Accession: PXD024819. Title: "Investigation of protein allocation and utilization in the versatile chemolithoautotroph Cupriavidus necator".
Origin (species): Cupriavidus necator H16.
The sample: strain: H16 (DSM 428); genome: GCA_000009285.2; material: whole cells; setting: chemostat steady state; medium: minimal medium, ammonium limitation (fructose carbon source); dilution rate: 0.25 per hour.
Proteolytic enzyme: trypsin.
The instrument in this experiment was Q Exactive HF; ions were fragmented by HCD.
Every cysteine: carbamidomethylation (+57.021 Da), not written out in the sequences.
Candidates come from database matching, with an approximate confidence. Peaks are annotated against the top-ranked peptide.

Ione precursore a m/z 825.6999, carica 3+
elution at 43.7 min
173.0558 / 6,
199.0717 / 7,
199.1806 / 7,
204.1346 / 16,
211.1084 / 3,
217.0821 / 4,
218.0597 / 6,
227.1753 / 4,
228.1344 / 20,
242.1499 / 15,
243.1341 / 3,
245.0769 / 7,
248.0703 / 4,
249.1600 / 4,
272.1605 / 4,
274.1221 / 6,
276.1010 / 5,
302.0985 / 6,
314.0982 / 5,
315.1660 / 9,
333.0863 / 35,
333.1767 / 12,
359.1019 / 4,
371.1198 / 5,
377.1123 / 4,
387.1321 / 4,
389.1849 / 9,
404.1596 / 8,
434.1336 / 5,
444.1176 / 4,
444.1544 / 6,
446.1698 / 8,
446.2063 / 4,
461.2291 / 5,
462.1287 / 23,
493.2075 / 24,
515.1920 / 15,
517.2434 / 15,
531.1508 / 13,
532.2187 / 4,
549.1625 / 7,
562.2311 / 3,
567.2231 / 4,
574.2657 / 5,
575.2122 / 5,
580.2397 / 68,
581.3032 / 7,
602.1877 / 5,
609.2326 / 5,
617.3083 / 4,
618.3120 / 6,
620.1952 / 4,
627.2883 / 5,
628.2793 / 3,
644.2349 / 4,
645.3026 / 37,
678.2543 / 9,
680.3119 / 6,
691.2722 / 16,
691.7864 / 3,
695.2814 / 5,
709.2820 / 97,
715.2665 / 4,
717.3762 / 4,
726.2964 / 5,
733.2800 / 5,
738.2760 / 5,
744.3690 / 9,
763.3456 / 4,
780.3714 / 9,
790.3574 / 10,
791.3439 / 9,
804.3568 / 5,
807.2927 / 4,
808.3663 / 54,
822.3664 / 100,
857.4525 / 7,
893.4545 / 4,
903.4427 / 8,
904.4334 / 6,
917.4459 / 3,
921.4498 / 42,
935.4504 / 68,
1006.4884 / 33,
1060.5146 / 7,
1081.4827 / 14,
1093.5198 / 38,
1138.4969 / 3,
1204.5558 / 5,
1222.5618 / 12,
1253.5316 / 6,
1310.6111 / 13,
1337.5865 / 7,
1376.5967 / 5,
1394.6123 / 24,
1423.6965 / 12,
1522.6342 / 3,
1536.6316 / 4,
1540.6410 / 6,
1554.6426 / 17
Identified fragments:
y2 +GK: 204.1346
y3 +E: 333.1767
y4 +C: 493.2075
y5 +S: 580.2397
y6 +E: 709.2820
y7 +I: 822.3664
y8 +L: 935.4504
y9 +A: 1006.4884
y10 +S: 1093.5198
y11 +E: 1222.5618
y12 +D: 1337.5865
y13 +G: 1394.6123
y14 +C: 1554.6426
b2 +IQ: 242.1499
b3 +M(+15.99): 389.1849
b4 +G: 446.2063
b5 +A: 517.2434
b6 +G: 574.2657
b7 +A: 645.3026
b8 +Y: 808.3663
b9 +I: 921.4498
b10 +C: 1081.4827
b11 +G: 1138.4969
b12 +D: 1253.5316
b15 +ESA: 1540.6410
y3-H2O: 315.1660
y5-H2O: 562.2311
y6-H2O: 691.2722
y7-H2O: 804.3568
y8-H2O: 917.4459
y11-H2O: 1204.5558
y13-H2O: 1376.5967
y14-H2O: 1536.6316
b7-CH4SO: 581.3032
b7-H2O: 627.2883
b7-NH3: 628.2793
b8-CH4SO: 744.3690
b8-H2O: 790.3574
b8-NH3: 791.3439
b9-CH4SO: 857.4525
b9-H2O: 903.4427
b15-H2O: 1522.6342
a7: 617.3083
a8: 780.3714
a9: 893.4545
int. GD: 173.0558
int. ES-H2O: 199.0717
int. LI-CO: 199.1806
int. ES: 217.0821
int. CG: 218.0597
int. LI: 227.1753
int. IE: 243.1341
int. DE: 245.0769
int. SC: 248.0703
int. SAL: 272.1605
int. IC: 274.1221
int. QM(+15.99): 276.1010
int. GDE: 302.0985
int. CGD: 333.0863
int. ESC-H2O: 359.1019
int. ESC: 377.1123
int. QM(+15.99)GA: 404.1596
int. SCEG: 434.1336
int. ICGD: 446.1698
int. CGDE: 462.1287
Proposed peptides:
1. IQM(+15.99)GAGAYICGDESALIESCEGK: almost certain
Molecular formula: C101H163N27O39S3; Calculated mass: 2474.0764 Da; Precursor mass error: +0.6 ppm; Intensity explained: 82%; Protein's organism: Cupriavidus necator; Precursor neutral mass: 2474.078 Da; Order not fixed by the main ion series: I1-Q2, G22-K23